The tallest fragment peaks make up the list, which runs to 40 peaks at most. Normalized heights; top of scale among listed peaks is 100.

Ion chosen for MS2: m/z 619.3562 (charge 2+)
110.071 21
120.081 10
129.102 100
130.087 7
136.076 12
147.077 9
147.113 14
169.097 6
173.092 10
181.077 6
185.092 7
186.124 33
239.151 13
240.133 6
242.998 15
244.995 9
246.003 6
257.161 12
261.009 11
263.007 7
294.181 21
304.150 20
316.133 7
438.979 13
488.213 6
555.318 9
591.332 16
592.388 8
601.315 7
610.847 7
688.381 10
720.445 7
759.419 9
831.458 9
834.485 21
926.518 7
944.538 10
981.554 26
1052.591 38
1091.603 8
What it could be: {"GKAFNQGKIFK": 0.99}
Elemental formula: C58H92N16O14
Calculated monoisotopic mass: 1236.6979 Da
Error: -0.0 ppm
Share of listed intensity explained: 63%
Source protein: Elongation factor 1-gamma (EEF1G, P26641)
Explained peaks: y1 147.113 | y2 294.181 | y5 592.388 | y6 720.445 | y7 834.485 | y8 981.554 | y9 1052.591 | b2 186.124 | b3 257.161 | b8 831.458 | b9 944.538 | b10 1091.603 | y1-H2O 129.102 | y1-NH3 130.087 | b2-NH3 169.097 | b3-H2O 239.151 | b3-NH3 240.133 | b9-H2O 926.518 | p-NH3^2 610.847 | Imm-F 120.081

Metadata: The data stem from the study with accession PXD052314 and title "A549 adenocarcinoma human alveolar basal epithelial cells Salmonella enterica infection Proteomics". Species listed for the study: Escherichia coli and Homo sapiens. Sample conditions: strain: A549; material: cells. Note that the peptides were measured with no protease digestion. Fragmentation was carried out by HCD, with Orbitrap Exploris 480 as the instrument.